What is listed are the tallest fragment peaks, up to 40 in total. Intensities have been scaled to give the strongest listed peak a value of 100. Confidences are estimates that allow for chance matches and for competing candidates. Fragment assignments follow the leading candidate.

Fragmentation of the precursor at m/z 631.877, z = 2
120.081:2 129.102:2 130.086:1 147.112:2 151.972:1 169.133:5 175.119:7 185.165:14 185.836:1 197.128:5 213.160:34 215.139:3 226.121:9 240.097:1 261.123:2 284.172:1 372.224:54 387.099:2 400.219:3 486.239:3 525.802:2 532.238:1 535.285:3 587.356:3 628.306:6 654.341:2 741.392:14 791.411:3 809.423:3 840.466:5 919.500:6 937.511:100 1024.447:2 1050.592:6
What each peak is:
| m/z | ion |
|---|---|
| 147.112 | y(1) |
| 284.172 | y(2) |
| 628.306 | y(5) |
| 741.392 | y(6) |
| 840.466 | y(7) |
| 937.511 | y(8) |
| 1050.592 | y(9) |
| 525.802 | y(9)²⁺ |
| 213.160 | b(2) |
| 129.102 | y(1)-H2O |
| 130.086 | y(1)-NH3 |
| 919.500 | y(8)-H2O |
| 185.165 | a(2) |
| 169.133 | internal-PV-CO |
| 197.128 | internal-PV |
Leading candidate: VLIPVINETHK
Certainty: 0.99
Theoretical neutral mass: 1261.7394 Da
Backbone bonds with an ion: 7 of 10
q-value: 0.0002
From protein: HEAT repeat-containing protein 1 (LOC113501109, A0A7E5WB88)
Organism: Trichoplusia ni
Precursor neutral mass: 1261.739 Da
Residues whose order the peaks leave open: V1-L2, N7-T9

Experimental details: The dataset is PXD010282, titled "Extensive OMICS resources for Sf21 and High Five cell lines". The study's record names Spodoptera frugiperda and Trichoplusia ni. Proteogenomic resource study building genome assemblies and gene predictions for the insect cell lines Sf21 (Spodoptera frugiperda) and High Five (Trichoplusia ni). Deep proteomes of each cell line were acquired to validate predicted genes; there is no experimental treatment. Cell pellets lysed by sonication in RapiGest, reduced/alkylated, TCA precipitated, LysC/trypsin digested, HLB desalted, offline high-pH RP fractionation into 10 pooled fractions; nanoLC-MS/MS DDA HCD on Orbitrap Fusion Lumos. Sample conditions: strain: High Five; material: cells; extract: tryptic peptides, high pH reversed-phase prefractionated; method: MaxQuant Andromeda peak list, HCD FTMS. Digestion of the proteins employed trypsin. Processing: isotope clusters collapsed and converted to charge 1; other peaks left as measured.